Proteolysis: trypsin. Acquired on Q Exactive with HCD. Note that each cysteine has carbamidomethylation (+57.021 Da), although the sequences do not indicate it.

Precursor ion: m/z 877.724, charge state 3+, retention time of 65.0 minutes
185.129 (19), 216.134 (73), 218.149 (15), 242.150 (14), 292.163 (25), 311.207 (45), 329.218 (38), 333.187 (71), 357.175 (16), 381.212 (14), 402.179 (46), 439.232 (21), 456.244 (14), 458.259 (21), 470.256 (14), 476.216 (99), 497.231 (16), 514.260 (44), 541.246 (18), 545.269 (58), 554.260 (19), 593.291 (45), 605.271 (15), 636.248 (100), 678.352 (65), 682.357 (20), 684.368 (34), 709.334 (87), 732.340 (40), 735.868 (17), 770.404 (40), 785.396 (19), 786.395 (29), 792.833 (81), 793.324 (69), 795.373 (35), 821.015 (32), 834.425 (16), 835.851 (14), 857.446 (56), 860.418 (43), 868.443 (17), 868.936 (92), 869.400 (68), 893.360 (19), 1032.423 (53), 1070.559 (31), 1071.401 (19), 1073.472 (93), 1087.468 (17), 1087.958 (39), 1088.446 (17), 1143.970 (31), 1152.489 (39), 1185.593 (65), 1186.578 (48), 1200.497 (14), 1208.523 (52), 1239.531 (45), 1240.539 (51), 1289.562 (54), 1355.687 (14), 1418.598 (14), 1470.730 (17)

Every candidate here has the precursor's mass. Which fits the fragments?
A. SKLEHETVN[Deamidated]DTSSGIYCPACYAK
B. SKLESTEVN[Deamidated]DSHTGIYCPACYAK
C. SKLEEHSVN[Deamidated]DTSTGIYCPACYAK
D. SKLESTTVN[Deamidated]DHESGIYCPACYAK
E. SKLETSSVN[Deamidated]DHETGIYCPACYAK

The answer is D.

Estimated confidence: 98%
Fragment annotation:
b2	216.13
y2	218.15
b3-H2O	311.21
b3	329.22
y3	381.21
b4	458.26
y4	541.25
y6	709.33
y14²⁺	835.85
y15²⁺	893.36
y8	1032.42
y19²⁺	1087.47
y21²⁺	1208.52
y11	1289.56
y12	1418.60